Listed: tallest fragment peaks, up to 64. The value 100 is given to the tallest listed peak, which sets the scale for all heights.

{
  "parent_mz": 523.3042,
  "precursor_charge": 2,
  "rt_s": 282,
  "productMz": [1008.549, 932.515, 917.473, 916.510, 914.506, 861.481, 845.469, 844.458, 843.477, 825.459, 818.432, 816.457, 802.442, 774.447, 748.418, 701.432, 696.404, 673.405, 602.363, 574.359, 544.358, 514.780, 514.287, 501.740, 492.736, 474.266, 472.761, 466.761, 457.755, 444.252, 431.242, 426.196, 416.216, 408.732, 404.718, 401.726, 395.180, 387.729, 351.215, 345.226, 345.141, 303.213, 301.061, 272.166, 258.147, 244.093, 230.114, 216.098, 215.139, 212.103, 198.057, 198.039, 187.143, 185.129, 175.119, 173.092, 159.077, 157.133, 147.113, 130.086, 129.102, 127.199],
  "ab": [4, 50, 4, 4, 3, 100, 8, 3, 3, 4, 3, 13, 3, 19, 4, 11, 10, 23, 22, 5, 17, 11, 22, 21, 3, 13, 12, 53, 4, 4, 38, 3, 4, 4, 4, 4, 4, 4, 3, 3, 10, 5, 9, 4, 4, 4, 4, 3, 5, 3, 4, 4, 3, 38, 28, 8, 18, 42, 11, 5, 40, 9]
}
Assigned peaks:
mz,ion
175.119,y1
303.213,y2
544.358,y4
673.405,y5
774.447,y6
387.729,y6 2+
861.481,y7
431.242,y7 2+
932.515,y8
466.761,y8 2+
185.129,b2
843.477,y7-H2O
844.458,y7-NH3
914.506,y8-H2O
457.755,y8-H2O 2+
157.133,a2
159.077,int(AS)
Best match: IASTEQLKR
Estimated confidence: secure
PTMs: none; Error: +1.0 ppm; Bonds covered: 7 of 8; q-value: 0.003; Order not fixed by the main ion series: Q6-L7

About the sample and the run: For digestion, trypsin was used. Fragmentation was carried out by HCD.